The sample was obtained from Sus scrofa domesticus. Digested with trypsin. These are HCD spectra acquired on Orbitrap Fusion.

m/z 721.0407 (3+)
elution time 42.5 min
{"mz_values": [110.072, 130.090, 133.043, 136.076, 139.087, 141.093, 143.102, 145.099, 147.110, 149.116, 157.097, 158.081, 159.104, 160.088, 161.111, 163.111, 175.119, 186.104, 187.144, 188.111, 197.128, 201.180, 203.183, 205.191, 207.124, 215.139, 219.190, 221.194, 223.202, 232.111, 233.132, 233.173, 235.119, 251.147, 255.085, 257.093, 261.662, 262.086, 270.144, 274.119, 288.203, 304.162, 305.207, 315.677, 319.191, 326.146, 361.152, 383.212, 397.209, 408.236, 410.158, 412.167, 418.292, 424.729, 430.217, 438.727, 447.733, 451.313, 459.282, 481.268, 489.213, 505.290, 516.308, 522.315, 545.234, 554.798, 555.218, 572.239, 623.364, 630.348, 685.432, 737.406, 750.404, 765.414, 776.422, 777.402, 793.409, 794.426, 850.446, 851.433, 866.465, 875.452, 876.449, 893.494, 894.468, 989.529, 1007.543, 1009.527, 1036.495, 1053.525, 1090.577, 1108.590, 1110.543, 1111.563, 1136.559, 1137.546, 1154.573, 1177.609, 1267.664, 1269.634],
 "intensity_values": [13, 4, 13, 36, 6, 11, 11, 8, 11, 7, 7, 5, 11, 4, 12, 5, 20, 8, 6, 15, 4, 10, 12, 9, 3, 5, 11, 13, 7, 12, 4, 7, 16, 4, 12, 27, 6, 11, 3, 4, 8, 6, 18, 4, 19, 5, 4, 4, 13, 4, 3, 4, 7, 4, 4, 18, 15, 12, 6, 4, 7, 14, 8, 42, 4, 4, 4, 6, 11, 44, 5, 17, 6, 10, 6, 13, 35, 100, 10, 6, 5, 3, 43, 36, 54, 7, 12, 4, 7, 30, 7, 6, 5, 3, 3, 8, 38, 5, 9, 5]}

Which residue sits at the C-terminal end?
The residue is arginine (R).

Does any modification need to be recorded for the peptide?
Yes, the peptide has an iTRAQ 8-plex tag on the N-terminus and carbamidomethylation on C9.

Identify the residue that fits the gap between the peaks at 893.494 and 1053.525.
The gap amounts to 160.031; the matching residue is cysteine (C) with carbamidomethylation at residue mass 160.031.

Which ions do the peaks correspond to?
y1+ = 175.119 | y2+ = 288.203 | y4+ = 522.315 | y4++ = 261.662 | y5+ = 623.364 | y6+ = 737.406 | y7+ = 794.426 | y8+ = 893.494 | y9+ = 1053.525 | y10+ = 1154.573 | y11+ = 1267.664 | b2+ = 459.282 | b3+ = 516.308 | b4+ = 630.348 | b5+ = 793.409 | b6+ = 894.468 | b7+ = 1007.543 | b8+ = 1108.590 | y3-NH3+ = 408.236 | y4-NH3+ = 505.290 | y7-H2O+ = 776.422 | y7-NH3+ = 777.402 | y9-NH3+ = 1036.495 | y10-H2O+ = 1136.559 | y10-NH3+ = 1137.546 | b6-H2O+ = 876.449 | b7-H2O+ = 989.529 | b8-H2O+ = 1090.577 | a6+ = 866.465 | VG internal = 157.097 | TI-CO internal = 187.144 | TI-H2O internal = 197.128 | PH-CO internal = 207.124 | TI internal = 215.139 | PH internal = 235.119 | TC(+57.02) internal = 262.086 | TC(+57.02)V internal = 361.152 | imm. H = 110.072 | imm. C(cam) = 133.043 | imm. Y = 136.076

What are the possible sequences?
(+304.21)-PGGNYTITC(+57.02)VGNTPHLR (99%)

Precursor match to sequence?
Calculation gives m/z 721.0424, hence an error of -2.3 ppm.

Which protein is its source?
Titin (A0A480SN35), residues 1780 to 1796; number of other genes with the same peptide: 4.

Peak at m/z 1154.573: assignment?
It is y10+ at m/z 1154.573: the last 10 residues (TCVGNTPHLR), charge 1+.

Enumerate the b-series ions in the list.
b2, b3, b4, b5, b6, b7 and b8.